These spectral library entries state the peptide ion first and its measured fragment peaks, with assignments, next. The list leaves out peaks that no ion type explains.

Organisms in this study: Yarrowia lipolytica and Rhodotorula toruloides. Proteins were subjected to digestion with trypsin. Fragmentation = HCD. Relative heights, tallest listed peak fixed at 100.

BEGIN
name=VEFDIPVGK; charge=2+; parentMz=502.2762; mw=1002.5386
"peak","m/e","INTENSITY","Annotation"
"1","120.081","9","immonium F"
"2","129.102","2","y1-H2O"
"3","147.113","2","y1"
"4","169.133","5","internal-PV-CO"
"5","186.124","3","y2-H2O"
"6","197.128","4","internal-PV"
"7","201.123","79","a2"
"8","204.134","18","y2"
"9","229.118","52","b2"
"10","235.108","2","internal-FD-CO"
"11","254.150","4","internal-PVG"
"12","263.103","4","internal-FD"
"13","303.203","4","y3"
"14","374.135","4","internal-EFD-H2O"
"15","376.187","5","b3"
"16","382.246","7","y4-H2O"
"17","388.221","3","y7++"
"18","392.146","3","internal-EFD"
"19","400.256","100","y4"
"20","473.238","3","internal-FDIP"
"21","491.213","3","b4"
"22","505.231","2","internal-EFDI"
"23","513.341","28","y5"
"24","628.367","19","y6"
"25","775.436","91","y7"
"26","886.465","5","y8-H2O"
"27","904.477","24","y8"
END
Certainty: almost certain, 99%

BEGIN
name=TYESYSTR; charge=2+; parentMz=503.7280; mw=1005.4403
"peak","m/e","INTENSITY","Annotation"
"1","136.075","9","immonium Y"
"2","175.119","3","y1"
"3","237.123","93","a2"
"4","265.118","22","b2"
"5","276.165","2","y2"
"6","293.113","3","internal-YE"
"7","363.199","5","y3"
"8","394.162","3","b3"
"9","444.195","2","y7-H2O++"
"10","453.201","2","y7++"
"11","494.724","2","parent-H2O++"
"12","526.264","8","y4"
"13","613.294","40","y5"
"14","724.325","7","y6-H2O"
"15","742.336","100","y6"
"16","905.398","8","y7"
END
Certainty: almost certain, 99%

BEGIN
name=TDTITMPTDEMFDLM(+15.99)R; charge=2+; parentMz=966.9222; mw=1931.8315
"peak","m/e","INTENSITY","Annotation"
"1","175.119","3","y1"
"2","215.138","3","internal-TI"
"3","217.080","4","b2"
"4","300.119","12","b3-H2O"
"5","316.185","5","internal-TIT"
"6","318.128","12","b3"
"7","413.204","6","b4-H2O"
"8","431.213","4","b4"
"9","435.237","3","y3"
"10","514.249","7","b5-H2O"
"11","532.266","4","b5"
"12","550.265","3","y4"
"13","635.777","7","y10++"
"14","645.292","10","b6-H2O"
"15","663.297","4","b6"
"16","957.413","5","y7"
"17","1173.492","3","y9"
"18","1206.545","39","y10-CH4SO"
"19","1252.533","3","y10-H2O"
"20","1270.544","100","y10"
"21","1337.592","6","y11-CH4SO"
"22","1401.590","18","y11"
"23","1438.625","9","y12-CH4SO"
"24","1502.629","21","y12"
END
Certainty: almost certain, 99%

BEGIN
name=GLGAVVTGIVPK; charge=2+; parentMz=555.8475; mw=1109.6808
"peak","m/e","INTENSITY","Annotation"
"1","129.101","14","y1-H2O"
"2","143.117","59","a2"
"3","147.112","12","y1"
"4","171.112","20","b2"
"5","201.122","12","internal-VT"
"6","228.133","45","b3"
"7","244.165","54","y2"
"8","271.176","27","a4"
"9","299.171","32","b4"
"10","343.234","17","y3"
"11","370.245","26","a5"
"12","398.239","23","b5"
"13","513.338","17","y5"
"14","546.842","18","parent-H2O++"
"15","614.387","43","y6"
"16","713.455","100","y7"
"17","812.524","61","y8"
"18","883.560","16","y9"
"19","940.582","65","y10"
END
Certainty: almost certain, 99%

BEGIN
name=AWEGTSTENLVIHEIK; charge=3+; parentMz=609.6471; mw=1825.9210
"peak","m/e","INTENSITY","Annotation"
"1","147.113","7","y1"
"2","159.092","6","immonium W"
"3","230.129","45","a2"
"4","258.124","61","b2"
"5","260.197","9","y2"
"6","267.109","3","internal-HE"
"7","316.129","3","internal-WE"
"8","371.229","4","y3-H2O"
"9","380.193","5","internal-IHE"
"10","387.167","5","b3"
"11","389.241","7","y3"
"12","526.299","20","y4"
"13","585.969","4","y15+++"
"14","598.339","6","y10++"
"15","639.383","22","y5"
"16","641.854","14","y11++"
"17","692.378","10","y12++"
"18","711.885","7","y13-H2O++"
"19","712.376","5","y13-NH3++"
"20","720.889","63","y13++"
"21","738.451","20","y6"
"22","776.405","45","y14-H2O++"
"23","785.409","100","y14++"
"24","851.536","8","y7"
"25","878.446","5","y15++"
"26","965.576","15","y8"
"27","1094.618","12","y9"
"28","1195.666","9","y10"
"29","1282.691","7","y11"
END
Certainty: almost certain, 99%

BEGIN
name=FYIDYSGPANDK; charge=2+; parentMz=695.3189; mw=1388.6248
"peak","m/e","INTENSITY","Annotation"
"1","120.080","26","immonium F"
"2","129.102","3","y1-H2O"
"3","136.075","34","immonium Y"
"4","147.112","2","y1"
"5","229.118","5","internal-ID"
"6","251.102","2","internal-YS"
"7","262.140","5","y2"
"8","283.144","100","a2"
"9","311.139","62","b2"
"10","359.158","2","y3-NH3"
"11","376.182","7","y3"
"12","392.181","7","internal-YID"
"13","398.165","3","internal-PAND"
"14","424.224","5","b3"
"15","527.245","3","y5-NH3"
"16","539.250","9","b4"
"17","544.273","11","y5"
"18","584.267","3","y6-NH3"
"19","601.294","28","y6"
"20","621.784","2","y11++"
"21","671.302","2","y7-NH3"
"22","688.326","38","y7"
"23","851.388","34","y8"
"24","948.405","3","y9-H2O"
"25","966.414","83","y9"
"26","1061.490","3","y10-H2O"
"27","1062.471","3","y10-NH3"
"28","1079.498","93","y10"
"29","1242.561","8","y11"
END
Certainty: almost certain, 99%